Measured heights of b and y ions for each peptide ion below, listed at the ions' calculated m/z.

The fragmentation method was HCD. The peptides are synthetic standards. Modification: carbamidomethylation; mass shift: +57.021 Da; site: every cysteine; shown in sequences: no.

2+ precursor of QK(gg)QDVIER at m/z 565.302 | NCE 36
175.119 400 y1
304.162 300 y2
371.204 100 b2
417.246 410 y3
516.314 480 y4
631.341 669 y5
759.400 999 y6
1001.537 100 y7

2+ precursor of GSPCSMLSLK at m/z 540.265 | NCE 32
145.061 50 b2
147.113 100 y1
260.197 30 y2
347.229 50 y3
419.712 10 y7 2+
460.313 20 y4
468.238 999 y8 2+
511.754 10 y9 2+
591.353 20 y5
678.385 150 y6
838.416 180 y7
935.469 130 y8

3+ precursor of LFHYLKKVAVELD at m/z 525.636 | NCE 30
134.045 999 y1
247.129 450 y2
261.160 70 b2
376.171 10 y3
398.219 549 b3
465.782 30 b7 2+
515.316 50 b8 2+
550.834 130 b9 2+
561.282 150 b4
589.345 70 y10 2+
600.369 230 b10 2+
657.874 120 y11 2+
664.890 959 b11 2+
674.366 120 b5
721.432 170 b12 2+
930.556 30 b7
1100.661 40 b9

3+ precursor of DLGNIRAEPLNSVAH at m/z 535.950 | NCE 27
156.077 150 y1
227.114 90 y2
229.118 190 b2
286.140 20 b3
326.182 20 y3
369.201 140 y7 2+
400.183 20 b4
413.214 40 y4
435.227 30 b8 2+
483.754 40 b9 2+
527.257 130 y5
547.291 40 y10 2+
603.833 50 y11 2+
640.341 20 y6
660.855 70 y12 2+
689.365 999 y13 2+
690.367 160 b13 2+
737.394 80 y7
869.448 70 b8

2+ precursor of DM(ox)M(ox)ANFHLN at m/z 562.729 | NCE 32
133.061 529 y1
246.145 390 y2
263.070 999 b2
383.204 639 y3
410.105 360 b3
431.697 80 y7 2+
440.160 170 b7 2+
481.142 80 b4
496.702 90 b8 2+
505.215 100 y8 2+
530.272 290 y4
595.185 30 b5
644.315 470 y5
715.352 689 y6
742.253 150 b6
862.388 579 y7
879.312 70 b7

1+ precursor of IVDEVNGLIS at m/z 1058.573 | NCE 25
328.187 80 b3
457.229 370 b4
556.298 260 b5
602.351 80 y6
670.341 150 b6
727.362 549 b7
840.446 999 b8
953.530 589 b9

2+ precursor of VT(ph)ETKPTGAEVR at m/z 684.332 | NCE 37
175.119 40 y1
274.187 110 y2
365.198 30 y7 2+
429.246 40 y8 2+
479.769 20 y9 2+
531.289 30 y5
632.336 50 y6
729.389 999 y7
857.484 70 y8
958.532 80 y9
1087.574 20 y10

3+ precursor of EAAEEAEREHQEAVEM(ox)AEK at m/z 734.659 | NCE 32
147.113 357 y1
201.087 999 b2
272.124 250 b3
276.155 178 y2
347.193 196 y3
401.167 89 b4
494.228 161 y4
525.742 36 y9 2+
576.749 214 b10 2+
594.272 143 y10 2+
623.271 268 y5
640.779 357 b11 2+
705.300 339 b12 2+
722.339 143 y6
736.844 161 y12 2+
740.819 321 b13 2+
790.353 125 b14 2+
793.376 321 y7
801.365 107 y13 2+
836.883 428 y14 2+
854.874 214 b15 2+
901.405 571 y15 2+
922.419 321 y8
928.392 161 b16 2+
963.910 89 b17 2+
965.926 464 y16 2+
1001.445 696 y17 2+
1015.433 178 b9
1028.432 89 b18 2+
1036.963 71 y18 2+
1050.477 161 y9
1152.492 214 b10
1280.550 36 b11

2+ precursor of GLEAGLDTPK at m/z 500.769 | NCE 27
147.113 30 y1
171.113 999 b2
244.166 310 y2
287.166 10 y5 2+
300.155 360 b3
315.676 70 y6 2+
345.213 190 y3
351.195 20 y7 2+
371.193 80 b4
415.716 40 y8 2+
428.214 20 b5
460.240 260 y4
472.258 20 y9 2+
573.324 90 y5
630.346 619 y6
701.383 669 y7
830.425 619 y8

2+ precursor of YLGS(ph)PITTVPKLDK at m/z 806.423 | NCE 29
147.113 90 y1
262.140 150 y2
277.155 300 b2
375.224 170 y3
503.319 40 y4
556.340 120 y10 2+
600.372 999 y5
639.839 30 y11 2+
668.350 100 y12 2+
699.440 150 y6
711.311 30 b6
724.892 90 y13 2+
800.488 180 y7
901.535 509 y8
1012.475 40 b9
1014.619 120 y9
1111.672 500 y10
1335.692 110 y12

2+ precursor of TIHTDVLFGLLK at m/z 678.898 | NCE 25
147.113 30 y1
215.139 30 b2
260.197 40 y2
352.198 160 b3
430.302 20 y4
453.246 30 b4
568.273 30 b5
571.832 999 y10 2+
577.371 30 y5
628.374 30 y11 2+
667.341 20 b6
690.455 30 y6
780.425 20 b7
789.523 30 y7
904.550 60 y8
927.493 10 b8
984.515 20 b9
1005.598 170 y9
1097.599 30 b10
1142.657 70 y10
1210.683 10 b11